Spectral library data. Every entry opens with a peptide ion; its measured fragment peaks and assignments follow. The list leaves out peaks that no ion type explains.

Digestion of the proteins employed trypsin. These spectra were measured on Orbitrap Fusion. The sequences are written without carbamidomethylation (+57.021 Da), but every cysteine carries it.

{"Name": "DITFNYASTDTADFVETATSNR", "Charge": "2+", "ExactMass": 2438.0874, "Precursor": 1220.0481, "productMz": [175.119,201.124,221.128,229.118,231.114,249.124,262.119,278.115,289.162,312.156,330.166,363.167,459.225,477.237,574.254,591.276,737.322,754.349,778.372,877.435,1024.507,1139.533,1210.563,1211.573,1311.597,1426.644,1527.709,1596.711,1614.722,1685.765,1848.842,1962.889], "ab": [149,417,114,240,59,152,143,91,137,419,363,281,246,82,101,117,101,239,587,379,544,370,137,142,473,604,446,257,990,999,351,139], "ion": ["y1","a2","int(TF-CO)","b2","int(TF-H2O)","int(TF)","int(FN)","int(NY)","y2","b3-H2O","b3","int(TFN)","b4-H2O","b4","b5-NH3","b5","b6-NH3","b6","y7","y8","y9","y10","y11","y11 M+1","y12","y13","y14","y15-H2O","y15","y16","y17","b18"]}
Conf.: 0.99